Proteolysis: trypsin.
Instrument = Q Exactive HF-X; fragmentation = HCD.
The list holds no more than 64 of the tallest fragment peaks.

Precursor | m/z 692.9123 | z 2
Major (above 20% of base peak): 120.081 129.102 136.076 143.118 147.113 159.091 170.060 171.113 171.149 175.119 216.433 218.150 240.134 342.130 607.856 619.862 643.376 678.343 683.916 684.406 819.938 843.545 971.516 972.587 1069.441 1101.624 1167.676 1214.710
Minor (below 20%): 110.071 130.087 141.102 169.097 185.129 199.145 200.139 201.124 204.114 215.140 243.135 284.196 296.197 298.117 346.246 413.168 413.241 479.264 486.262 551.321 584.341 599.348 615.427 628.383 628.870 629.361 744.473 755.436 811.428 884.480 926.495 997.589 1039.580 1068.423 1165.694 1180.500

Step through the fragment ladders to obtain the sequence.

Precursor neutral mass is 1383.810 Da (m/z 692.9123, charge state 2+).

We read the y series from the C-terminus, starting from water plus a proton (19.018):
y1 147.113: +128.095 = K
y2 218.150: +71.037 = A
y3 346.246: +128.096 = K
y5 615.427: +269.181 = a gap, perhaps L/I + R
y6 744.473: +129.046 = E
y7 843.545: +99.072 = V
y8 972.587: +129.042 = E
y9 1101.624: +129.037 = E
y10 1214.710: +113.086 = L/I
Whole peptide (MH+) minus the last y ion: 170.11 = a gap, perhaps A + V, or G + L/I

Take a proton (1.007) as the start and read the b series from the N-terminus:
b2 171.113: +170.106 = a gap, perhaps A + V, or G + L/I
b3 284.196: +113.083 = L/I
b4 413.241: +129.045 = E
b 926.495: +513.254 = a stretch that the mass alone does not identify
b 1039.580: +113.085 = L/I
b 1167.676: +128.096 = K
Step from the final b ion to the whole peptide (MH+ - H2O): 199.13 = a gap, perhaps A + K

From b 926.495, y 615.427 and the neutral mass: 156.10 = R

Partial sequence: {170.106}LEEVERLKAK. L = Leu or Ile.

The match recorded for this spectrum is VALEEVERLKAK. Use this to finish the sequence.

VA weighs 170.106, for the gap of 170.106.
The peptide's calculated mass is 1383.809 Da.

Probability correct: 99%
Matched peaks: 129.102: y(1)-H2O; 130.087: y(1)-NH3; 143.118: a(2); 147.113: y(1); 171.113: b(2); 185.129: AL internal; 200.139: y(2)-H2O; 201.124: y(2)-NH3; 215.140: LE-CO internal; 218.150: y(2); 243.135: LE internal; 284.196: b(3); 346.246: y(3); 413.241: b(4); 551.321: y(9)++; 584.341: b(10)++; 599.348: y(10)-NH3++; 607.856: y(10)++; 615.427: y(5); 619.862: b(11)++; 643.376: y(11)++; 683.916: parent-H2O++; 684.406: parent-NH3++; 744.473: y(6); 843.545: y(7); 926.495: b(8); 972.587: y(8); 1039.580: b(9); 1101.624: y(9); 1167.676: b(10); 1214.710: y(10)